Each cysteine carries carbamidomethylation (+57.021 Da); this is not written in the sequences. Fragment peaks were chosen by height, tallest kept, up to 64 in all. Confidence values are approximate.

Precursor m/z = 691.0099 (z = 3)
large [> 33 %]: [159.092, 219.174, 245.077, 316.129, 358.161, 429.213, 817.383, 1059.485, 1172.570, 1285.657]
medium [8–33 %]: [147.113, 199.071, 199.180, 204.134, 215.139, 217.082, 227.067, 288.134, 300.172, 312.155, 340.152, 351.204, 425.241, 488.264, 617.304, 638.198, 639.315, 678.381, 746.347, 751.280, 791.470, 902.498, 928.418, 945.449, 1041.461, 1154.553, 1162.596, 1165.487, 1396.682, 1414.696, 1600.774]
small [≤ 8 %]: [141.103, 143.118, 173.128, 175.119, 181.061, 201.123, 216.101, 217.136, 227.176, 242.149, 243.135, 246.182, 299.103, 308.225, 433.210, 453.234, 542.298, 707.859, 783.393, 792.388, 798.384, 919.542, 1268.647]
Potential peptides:
  EDLIWELLNQAQ(+0.98)EHFGK (0.99)
Modified residues: deamidation on Q12
Molecular formula: C94H139N23O30
Backbone bonds with an ion: 15 of 16
Taxon: Homo sapiens
Precursor neutral mass: 2070.008 Da
Peaks accounted for:
  147.113 y1
  159.092 immonium W
  199.180 LI-CO internal
  204.134 y2
  215.139 EL-CO internal
  217.082 a2
  227.067 b2-H2O
  227.176 LI internal
  243.135 EL internal
  245.077 b2
  288.134 WE-CO internal
  300.172 IW internal
  316.129 WE internal
  340.152 b3-H2O
  351.204 y3
  358.161 b3
  429.213 IWE internal
  453.234 b4-H2O
  488.264 y4
  542.298 LIWE internal
  617.304 y5
  639.315 b5-H2O
  707.859 y12 2+
  746.347 y6
  817.383 y7
  928.418 y8-NH3
  945.449 y8
  1059.485 y9
  1154.553 y10-H2O
  1172.570 y10
  1285.657 y11
  1396.682 y12-H2O
  1414.696 y12
  1600.774 y13

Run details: Material from Homo sapiens was analysed. Sample details: material: laser-microdissected glomeruli (FFPE kidney biopsy); clinical group: dense deposit disease. Digestion was done with trypsin.